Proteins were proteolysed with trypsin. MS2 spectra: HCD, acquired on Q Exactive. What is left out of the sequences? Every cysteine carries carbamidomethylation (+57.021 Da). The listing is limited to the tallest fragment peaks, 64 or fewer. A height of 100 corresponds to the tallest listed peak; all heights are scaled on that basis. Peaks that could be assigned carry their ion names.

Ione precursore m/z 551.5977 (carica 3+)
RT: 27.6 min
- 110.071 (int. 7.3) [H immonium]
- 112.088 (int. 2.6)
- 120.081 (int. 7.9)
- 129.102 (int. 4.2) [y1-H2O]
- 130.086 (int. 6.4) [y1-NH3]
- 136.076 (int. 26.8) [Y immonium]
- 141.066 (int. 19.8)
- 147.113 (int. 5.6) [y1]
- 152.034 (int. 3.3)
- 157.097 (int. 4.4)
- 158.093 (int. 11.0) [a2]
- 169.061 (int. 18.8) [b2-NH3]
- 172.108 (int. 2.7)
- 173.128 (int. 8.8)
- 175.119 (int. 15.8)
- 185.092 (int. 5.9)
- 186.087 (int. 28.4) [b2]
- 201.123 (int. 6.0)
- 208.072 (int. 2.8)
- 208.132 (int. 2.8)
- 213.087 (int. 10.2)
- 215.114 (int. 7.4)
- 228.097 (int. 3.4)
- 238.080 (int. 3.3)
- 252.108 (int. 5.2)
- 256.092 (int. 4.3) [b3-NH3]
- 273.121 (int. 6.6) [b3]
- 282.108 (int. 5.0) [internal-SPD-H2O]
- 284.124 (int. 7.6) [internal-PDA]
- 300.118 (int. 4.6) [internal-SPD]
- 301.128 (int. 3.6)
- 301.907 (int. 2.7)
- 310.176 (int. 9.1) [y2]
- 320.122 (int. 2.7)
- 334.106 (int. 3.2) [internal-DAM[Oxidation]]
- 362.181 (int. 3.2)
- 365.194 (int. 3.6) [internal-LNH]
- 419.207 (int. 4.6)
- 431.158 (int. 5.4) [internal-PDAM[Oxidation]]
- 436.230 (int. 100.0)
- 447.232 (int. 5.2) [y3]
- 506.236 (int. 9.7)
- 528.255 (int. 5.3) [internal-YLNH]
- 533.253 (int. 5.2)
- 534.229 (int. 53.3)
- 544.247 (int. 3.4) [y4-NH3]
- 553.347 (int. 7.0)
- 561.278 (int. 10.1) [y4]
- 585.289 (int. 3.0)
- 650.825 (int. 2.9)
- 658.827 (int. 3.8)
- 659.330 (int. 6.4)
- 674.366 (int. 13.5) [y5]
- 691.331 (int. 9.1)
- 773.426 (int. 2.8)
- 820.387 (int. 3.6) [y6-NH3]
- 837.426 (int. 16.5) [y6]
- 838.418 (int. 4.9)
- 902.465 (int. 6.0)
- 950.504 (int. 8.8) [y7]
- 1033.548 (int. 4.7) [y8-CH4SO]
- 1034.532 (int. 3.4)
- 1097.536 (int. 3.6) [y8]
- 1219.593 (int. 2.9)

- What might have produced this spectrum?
  ANSPDAM[Oxidation]LYLNHYK
Match probability: 99%